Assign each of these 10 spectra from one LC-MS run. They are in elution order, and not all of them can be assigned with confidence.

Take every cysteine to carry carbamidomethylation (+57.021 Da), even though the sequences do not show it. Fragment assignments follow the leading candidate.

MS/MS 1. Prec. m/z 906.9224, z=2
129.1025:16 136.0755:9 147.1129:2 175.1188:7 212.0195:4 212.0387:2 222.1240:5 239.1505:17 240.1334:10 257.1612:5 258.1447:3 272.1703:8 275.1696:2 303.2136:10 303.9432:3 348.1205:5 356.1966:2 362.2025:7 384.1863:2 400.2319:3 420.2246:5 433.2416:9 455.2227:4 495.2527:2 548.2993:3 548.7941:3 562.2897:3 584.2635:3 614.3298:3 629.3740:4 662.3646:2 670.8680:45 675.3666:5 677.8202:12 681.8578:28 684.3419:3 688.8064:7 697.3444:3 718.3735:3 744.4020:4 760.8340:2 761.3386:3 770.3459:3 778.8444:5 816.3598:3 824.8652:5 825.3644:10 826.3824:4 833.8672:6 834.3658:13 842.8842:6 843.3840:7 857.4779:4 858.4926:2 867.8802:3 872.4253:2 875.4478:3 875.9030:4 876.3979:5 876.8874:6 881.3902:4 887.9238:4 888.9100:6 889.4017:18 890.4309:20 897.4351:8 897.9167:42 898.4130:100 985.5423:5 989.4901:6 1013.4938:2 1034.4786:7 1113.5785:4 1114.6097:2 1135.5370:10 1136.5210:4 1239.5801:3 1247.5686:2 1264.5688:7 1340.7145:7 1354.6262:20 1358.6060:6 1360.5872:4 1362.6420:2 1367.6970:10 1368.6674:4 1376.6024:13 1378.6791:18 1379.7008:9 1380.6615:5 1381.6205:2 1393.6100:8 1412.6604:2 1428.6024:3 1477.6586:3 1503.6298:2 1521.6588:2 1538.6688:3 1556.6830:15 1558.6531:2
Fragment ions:
  147.1129 y1
  275.1696 y2
  362.2025 y3
  433.2416 y4
  562.2897 y5
  675.3666 y6
  826.3824 y7
  897.4351 y8
  1034.4786 y9
  1135.5370 y10
  1264.5688 y11
  1393.6100 y12
  1556.6830 y13
  778.8444 y13 2+
  842.8842 y14 2+
  257.1612 b2
  420.2246 b3
  1538.6688 b13
  833.8672 b14 2+
  129.1025 y1-H2O
  258.1447 y2-NH3
  1247.5686 y11-NH3
  1376.6024 y12-NH3
  688.8064 y12-NH3 2+
  770.3459 y13-NH3 2+
  834.3658 y14-NH3 2+
  239.1505 b2-H2O
  240.1334 b2-NH3
  761.3386 b6-H2O
  1521.6588 b13-NH3
  760.8340 b13-H2O 2+
  824.8652 b14-H2O 2+
  825.3644 b14-NH3 2+
  897.9167 prec-H2O 2+
  898.4130 prec-NH3 2+
  136.0755 Imm-Y
  843.3840 y14 2+ isotope
Leading candidate: QKYEETHAELEASQK with a sodium ion in place of a proton (+21.982 Da); the site is not settled, 90%

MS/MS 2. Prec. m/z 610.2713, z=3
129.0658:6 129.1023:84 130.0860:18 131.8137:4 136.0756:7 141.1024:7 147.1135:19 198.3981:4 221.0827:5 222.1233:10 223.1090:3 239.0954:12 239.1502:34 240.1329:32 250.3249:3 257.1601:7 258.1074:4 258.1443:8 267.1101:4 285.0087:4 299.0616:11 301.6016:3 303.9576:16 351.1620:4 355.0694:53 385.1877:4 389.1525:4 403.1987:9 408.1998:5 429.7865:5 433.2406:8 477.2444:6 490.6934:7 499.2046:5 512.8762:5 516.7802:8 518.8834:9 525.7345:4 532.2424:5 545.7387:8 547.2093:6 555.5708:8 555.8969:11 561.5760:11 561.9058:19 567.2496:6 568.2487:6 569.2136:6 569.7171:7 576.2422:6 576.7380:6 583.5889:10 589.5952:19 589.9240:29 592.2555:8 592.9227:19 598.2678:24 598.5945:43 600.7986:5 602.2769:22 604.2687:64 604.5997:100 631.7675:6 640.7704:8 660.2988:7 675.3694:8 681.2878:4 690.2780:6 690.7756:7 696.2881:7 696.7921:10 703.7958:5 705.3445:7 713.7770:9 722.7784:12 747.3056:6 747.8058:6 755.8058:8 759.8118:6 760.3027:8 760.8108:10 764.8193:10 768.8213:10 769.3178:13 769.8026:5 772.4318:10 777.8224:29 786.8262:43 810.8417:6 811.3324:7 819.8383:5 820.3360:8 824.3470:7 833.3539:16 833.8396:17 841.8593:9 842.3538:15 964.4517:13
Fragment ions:
  147.1135 y1
  433.2406 y4
  675.3694 y6
  842.3538 y7
  525.7345 y9 2+
  640.7704 y11 2+
  786.8262 y13 2+
  257.1601 b2
  777.8224 b13 2+
  841.8593 b14 2+
  129.1023 y1-H2O
  130.0860 y1-NH3
  258.1443 y2-NH3
  824.3470 y7-H2O
  567.2496 y10-H2O 2+
  631.7675 y11-H2O 2+
  696.2881 y12-H2O 2+
  696.7921 y12-NH3 2+
  239.1502 b2-H2O
  240.1329 b2-NH3
  403.1987 b3-NH3
  532.2424 b4-NH3
  660.2988 b5-H2O
  569.2136 b9-NH3 2+
  690.2780 b11-NH3 2+
  768.8213 b13-H2O 2+
  769.3178 b13-NH3 2+
  833.3539 b14-NH3 2+
  604.2687 prec-H2O 3+
  604.5997 prec-NH3 3+
  136.0756 Imm-Y
  569.7171 b9-NH3 2+ isotope
  690.7756 b11-NH3 2+ isotope
Leading candidate: QKYEETHAELEASQK and a calcium ion in place of two protons (+37.947 Da), position not fixed by the fragments, 90%

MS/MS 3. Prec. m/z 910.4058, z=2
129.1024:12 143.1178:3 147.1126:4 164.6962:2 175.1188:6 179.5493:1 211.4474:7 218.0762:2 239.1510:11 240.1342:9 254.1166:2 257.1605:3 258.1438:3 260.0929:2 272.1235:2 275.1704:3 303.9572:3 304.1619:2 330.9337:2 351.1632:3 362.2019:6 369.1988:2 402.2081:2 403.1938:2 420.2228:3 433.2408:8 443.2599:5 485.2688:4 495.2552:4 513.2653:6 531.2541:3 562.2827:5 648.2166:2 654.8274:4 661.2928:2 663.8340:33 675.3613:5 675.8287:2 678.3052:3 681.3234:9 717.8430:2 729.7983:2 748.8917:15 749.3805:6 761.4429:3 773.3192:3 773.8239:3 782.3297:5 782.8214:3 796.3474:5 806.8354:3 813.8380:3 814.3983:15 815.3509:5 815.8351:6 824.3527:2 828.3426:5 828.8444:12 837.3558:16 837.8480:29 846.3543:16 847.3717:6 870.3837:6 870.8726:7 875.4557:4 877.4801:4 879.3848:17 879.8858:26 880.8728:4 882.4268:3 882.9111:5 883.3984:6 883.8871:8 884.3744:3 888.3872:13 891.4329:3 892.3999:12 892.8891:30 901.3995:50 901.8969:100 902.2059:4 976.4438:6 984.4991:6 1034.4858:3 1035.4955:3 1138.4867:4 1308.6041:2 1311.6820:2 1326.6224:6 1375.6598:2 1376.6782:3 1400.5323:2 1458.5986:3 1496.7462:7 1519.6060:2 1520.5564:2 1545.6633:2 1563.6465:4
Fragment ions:
  147.1126 y1
  275.1704 y2
  362.2019 y3
  433.2408 y4
  562.2827 y5
  675.3613 y6
  875.4557 y8
  1563.6465 y13
  782.3297 y13 2+
  257.1605 b2
  420.2228 b3
  1458.5986 b12
  729.7983 b12 2+
  1545.6633 b13
  773.3192 b13 2+
  837.3558 b14 2+
  129.1024 y1-H2O
  258.1438 y2-NH3
  773.8239 y13-NH3 2+
  837.8480 y14-NH3 2+
  239.1510 b2-H2O
  240.1342 b2-NH3
  402.2081 b3-H2O
  403.1938 b3-NH3
  828.3426 b14-H2O 2+
  828.8444 b14-NH3 2+
  901.3995 prec-H2O 2+
  901.8969 prec-NH3 2+
Leading candidate: QKYEETQAELEASQK with a calcium ion in place of two protons (+37.947 Da); the site is not settled, 90%

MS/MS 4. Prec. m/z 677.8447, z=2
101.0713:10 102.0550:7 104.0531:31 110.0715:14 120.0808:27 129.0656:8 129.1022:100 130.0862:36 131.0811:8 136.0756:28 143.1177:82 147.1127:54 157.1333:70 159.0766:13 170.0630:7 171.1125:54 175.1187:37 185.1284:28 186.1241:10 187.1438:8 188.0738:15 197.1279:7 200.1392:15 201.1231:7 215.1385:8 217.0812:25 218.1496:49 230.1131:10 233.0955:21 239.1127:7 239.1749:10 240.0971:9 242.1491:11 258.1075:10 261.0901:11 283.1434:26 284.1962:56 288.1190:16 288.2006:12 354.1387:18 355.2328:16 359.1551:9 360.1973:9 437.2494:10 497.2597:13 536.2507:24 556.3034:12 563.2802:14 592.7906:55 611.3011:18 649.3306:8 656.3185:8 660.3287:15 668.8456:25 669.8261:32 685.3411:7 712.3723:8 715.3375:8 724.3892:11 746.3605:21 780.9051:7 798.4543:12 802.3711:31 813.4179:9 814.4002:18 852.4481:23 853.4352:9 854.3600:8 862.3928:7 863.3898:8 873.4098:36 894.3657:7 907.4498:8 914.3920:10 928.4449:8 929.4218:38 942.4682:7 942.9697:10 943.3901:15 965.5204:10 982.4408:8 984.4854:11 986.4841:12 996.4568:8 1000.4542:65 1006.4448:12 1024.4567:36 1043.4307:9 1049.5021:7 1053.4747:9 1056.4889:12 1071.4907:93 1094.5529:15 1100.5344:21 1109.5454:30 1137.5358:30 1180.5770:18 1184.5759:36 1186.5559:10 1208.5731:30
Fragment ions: none
Leading candidate: unassigned

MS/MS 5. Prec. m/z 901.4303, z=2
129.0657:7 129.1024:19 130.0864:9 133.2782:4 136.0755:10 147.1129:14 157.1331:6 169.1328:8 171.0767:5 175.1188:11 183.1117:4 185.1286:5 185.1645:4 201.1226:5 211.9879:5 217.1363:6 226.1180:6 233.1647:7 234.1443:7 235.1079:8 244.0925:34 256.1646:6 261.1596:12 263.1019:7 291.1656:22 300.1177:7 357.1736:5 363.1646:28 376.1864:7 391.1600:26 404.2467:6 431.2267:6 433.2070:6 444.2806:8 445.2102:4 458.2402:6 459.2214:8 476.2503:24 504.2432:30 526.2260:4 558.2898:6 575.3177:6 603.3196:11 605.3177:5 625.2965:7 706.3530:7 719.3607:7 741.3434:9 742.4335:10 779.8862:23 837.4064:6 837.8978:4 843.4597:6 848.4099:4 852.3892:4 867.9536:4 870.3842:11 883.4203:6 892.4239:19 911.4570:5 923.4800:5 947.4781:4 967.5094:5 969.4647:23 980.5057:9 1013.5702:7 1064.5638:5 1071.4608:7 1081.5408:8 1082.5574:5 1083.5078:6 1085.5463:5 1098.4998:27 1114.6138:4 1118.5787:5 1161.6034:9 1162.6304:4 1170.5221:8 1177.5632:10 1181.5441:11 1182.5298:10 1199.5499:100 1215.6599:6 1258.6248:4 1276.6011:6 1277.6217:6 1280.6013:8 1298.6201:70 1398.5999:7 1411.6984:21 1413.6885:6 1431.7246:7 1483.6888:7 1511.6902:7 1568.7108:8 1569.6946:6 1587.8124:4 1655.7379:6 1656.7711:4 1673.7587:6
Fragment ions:
  147.1129 y1
  234.1443 y2
  291.1656 y3
  404.2467 y4
  605.3177 y7
  719.3607 y8
  870.3842 y9
  969.4647 y10
  1098.4998 y11
  1199.5499 y12
  1298.6201 y13
  1411.6984 y14
  706.3530 y14 2+
  779.8862 y15 2+
  837.4064 y16 2+
  129.0657 b2
  244.0925 b3
  391.1600 b4
  504.2432 b5
  603.3196 b6
  1083.5078 b10
  1398.5999 b14
  1511.6902 b15
  1568.7108 b16
  1655.7379 b17
  129.1024 y1-H2O
  130.0864 y1-NH3
  852.3892 y9-H2O
  1181.5441 y12-H2O
  1182.5298 y12-NH3
  1280.6013 y13-H2O
  1656.7711 y16-NH3
  363.1646 a4
  476.2503 a5
  575.3177 a6
  1483.6888 a15
  892.4239 prec-H2O 2+
  183.1117 VT-H2O internal
  201.1226 VT internal
  233.1647 FL-CO internal
  235.1079 DF-CO internal
  261.1596 FL internal
  263.1019 DF internal
  376.1864 DFL internal
Leading candidate: GADFLVTEVENGGSLGSK and a sodium ion in place of a proton (+21.982 Da), position not fixed by the fragments, 90%

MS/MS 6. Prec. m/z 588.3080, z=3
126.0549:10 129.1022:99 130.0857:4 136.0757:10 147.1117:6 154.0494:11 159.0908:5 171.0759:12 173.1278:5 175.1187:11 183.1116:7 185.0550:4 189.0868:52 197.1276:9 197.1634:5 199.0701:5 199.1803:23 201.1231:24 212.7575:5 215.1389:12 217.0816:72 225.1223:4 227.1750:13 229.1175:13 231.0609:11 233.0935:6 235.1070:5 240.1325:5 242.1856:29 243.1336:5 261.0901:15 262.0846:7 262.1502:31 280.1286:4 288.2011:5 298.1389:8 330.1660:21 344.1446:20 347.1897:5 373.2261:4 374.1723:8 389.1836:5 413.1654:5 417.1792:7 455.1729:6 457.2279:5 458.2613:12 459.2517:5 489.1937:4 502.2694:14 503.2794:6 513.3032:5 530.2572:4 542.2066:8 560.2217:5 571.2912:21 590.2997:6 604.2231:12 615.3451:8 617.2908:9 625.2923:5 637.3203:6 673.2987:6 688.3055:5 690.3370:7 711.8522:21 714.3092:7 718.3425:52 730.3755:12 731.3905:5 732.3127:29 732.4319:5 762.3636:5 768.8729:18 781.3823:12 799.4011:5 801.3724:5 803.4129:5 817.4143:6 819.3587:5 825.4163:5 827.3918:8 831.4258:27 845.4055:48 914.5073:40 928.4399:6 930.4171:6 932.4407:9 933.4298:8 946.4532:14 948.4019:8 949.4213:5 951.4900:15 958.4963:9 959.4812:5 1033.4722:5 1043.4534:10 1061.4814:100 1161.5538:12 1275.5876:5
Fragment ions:
  175.1187 y1
  262.1502 y2
  711.8522 y13 2+
  768.8729 y14 2+
  825.4163 y15 2+
  227.1750 b2
  199.1803 a2
Leading candidate: ILNPAAIPEGQFIDSR and a sodium ion in place of a proton (+21.982 Da), position not fixed by the fragments, 40%

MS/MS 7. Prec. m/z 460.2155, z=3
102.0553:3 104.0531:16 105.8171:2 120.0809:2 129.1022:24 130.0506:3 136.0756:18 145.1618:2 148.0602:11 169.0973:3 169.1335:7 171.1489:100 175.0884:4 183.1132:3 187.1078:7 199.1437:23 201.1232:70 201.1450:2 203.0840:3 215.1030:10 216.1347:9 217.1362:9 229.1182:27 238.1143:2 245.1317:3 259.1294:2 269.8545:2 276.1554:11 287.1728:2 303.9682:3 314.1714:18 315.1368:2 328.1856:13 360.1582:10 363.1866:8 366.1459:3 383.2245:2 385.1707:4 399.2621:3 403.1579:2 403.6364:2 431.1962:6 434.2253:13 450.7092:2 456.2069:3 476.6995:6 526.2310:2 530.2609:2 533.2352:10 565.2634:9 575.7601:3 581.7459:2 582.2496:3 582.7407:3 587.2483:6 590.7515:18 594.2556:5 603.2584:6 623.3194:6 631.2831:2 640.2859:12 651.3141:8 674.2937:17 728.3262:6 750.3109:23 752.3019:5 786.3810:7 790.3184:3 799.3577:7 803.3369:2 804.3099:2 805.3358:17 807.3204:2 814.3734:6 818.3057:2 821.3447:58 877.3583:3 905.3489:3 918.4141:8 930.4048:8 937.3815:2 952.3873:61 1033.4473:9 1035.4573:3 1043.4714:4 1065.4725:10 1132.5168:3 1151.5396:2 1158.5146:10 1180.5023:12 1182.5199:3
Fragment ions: none
Leading candidate: unknown

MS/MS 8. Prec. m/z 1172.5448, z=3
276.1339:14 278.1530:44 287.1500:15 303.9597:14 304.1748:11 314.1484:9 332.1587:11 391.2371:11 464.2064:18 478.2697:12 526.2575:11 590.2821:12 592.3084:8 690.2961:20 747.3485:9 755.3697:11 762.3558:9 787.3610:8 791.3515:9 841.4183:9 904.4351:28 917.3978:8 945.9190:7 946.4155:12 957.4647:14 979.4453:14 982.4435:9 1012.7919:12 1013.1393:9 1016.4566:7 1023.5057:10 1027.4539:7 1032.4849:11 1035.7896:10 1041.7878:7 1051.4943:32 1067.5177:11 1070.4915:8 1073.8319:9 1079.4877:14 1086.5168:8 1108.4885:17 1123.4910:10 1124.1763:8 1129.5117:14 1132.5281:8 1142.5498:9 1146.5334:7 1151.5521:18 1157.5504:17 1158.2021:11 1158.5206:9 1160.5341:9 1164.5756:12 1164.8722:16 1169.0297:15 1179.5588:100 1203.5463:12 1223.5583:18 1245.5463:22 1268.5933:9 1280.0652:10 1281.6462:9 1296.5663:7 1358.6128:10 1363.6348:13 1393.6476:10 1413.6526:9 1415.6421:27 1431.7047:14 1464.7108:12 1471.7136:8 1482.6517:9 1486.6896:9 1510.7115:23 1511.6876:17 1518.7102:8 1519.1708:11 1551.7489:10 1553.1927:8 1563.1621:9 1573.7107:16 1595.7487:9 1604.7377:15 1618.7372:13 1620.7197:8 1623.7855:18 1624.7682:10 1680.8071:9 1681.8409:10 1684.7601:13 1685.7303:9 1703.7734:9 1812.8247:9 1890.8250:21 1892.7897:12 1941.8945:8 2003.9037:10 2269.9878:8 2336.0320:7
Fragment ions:
  278.1530 y2
  391.2371 y3
  478.2697 y4
  592.3084 y5
  755.3697 y6
  957.4647 y8
  1086.5168 y9
  1223.5583 y10
  1464.7108 y13
  1551.7489 y14
  1892.7897 y17
  1169.0297 y21 2+
  1413.6526 y25 2+
  1684.7601 y29 2+
  304.1748 b2
  464.2064 b3
  690.2961 b5
  791.3515 b6
  904.4351 b7
  1051.4943 b8
  526.2575 b8 2+
  1179.5588 b9
  590.2821 b9 2+
  1363.6348 b11
  1510.7115 b12
  1623.7855 b13
  1680.8071 b14
  1280.0652 b22 2+
  1563.1621 b27 2+
  1160.5341 y21-NH3 2+
  287.1500 b2-NH3
  747.3485 b12-NH3 2+
  1023.5057 a8
  276.1339 FQ internal
  314.1484 PSF-H2O internal
  332.1587 PSF internal
Leading candidate: FRCPETLFQPSFIGMESAGIHETTYNSIMK + an aluminium ion in place of three protons (+23.958 Da) (site open), 90%

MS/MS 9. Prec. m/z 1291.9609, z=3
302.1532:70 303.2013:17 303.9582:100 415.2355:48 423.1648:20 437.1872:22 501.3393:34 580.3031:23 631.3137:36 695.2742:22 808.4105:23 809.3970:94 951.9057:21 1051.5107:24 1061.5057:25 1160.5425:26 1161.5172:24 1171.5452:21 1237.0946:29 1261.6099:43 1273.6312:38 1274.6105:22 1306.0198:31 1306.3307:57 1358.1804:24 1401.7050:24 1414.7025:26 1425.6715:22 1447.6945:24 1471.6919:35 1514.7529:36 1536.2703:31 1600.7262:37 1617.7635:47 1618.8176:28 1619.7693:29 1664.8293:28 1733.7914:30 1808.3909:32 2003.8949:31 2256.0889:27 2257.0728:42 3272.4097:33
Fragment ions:
  501.3393 y4
  1261.6099 y10
  631.3137 y10 2+
  1447.6945 y12
  1617.7635 y14
  809.3970 y14 2+
  2003.8949 y18
  1414.7025 y25 2+
  1471.6919 y26 2+
  302.1532 b3
  415.2355 b4
  1160.5425 b10
  1273.6312 b11
  1401.7050 b12
  1514.7529 b13
  2256.0889 b20
  1171.5452 y21-NH3 2+
Leading candidate: MVALMQEKNDLQLQVQAEADGLADAEERCDQLIK at M+1, 35% / MVALMQEKNDLQLQVQ(+0.98)AEADGLADAEERCDQLIK, 35% / MVALMQEKNDLQLQ(+0.98)VQAEADGLADAEERCDQLIK, 15%

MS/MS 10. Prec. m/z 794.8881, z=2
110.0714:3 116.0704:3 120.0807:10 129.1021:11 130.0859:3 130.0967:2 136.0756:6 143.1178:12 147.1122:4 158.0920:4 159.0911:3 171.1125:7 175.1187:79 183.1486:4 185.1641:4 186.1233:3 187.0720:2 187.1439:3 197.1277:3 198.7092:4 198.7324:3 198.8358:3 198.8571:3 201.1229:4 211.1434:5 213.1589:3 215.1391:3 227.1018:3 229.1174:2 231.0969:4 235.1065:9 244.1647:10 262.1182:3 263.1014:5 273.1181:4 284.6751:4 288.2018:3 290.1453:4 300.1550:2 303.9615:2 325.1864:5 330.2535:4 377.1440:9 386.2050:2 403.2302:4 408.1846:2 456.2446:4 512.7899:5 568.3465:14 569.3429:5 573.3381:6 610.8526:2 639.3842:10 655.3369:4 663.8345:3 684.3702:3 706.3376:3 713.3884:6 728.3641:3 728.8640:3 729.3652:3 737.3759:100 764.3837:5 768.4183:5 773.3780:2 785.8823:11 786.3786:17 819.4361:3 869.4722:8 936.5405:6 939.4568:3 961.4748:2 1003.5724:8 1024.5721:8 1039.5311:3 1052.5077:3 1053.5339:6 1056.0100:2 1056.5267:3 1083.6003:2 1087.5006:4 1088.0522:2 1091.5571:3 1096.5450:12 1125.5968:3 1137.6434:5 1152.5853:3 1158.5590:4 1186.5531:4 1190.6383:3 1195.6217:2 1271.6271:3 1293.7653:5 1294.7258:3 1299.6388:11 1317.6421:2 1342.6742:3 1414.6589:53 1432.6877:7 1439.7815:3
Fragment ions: none
Leading candidate: no confident match

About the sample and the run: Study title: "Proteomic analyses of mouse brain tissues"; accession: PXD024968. The sample under study is from Mus musculus. Enzyme used for proteolysis: trypsin. The peptide ions were fragmented by HCD; the mass spectrometer was Q Exactive HF.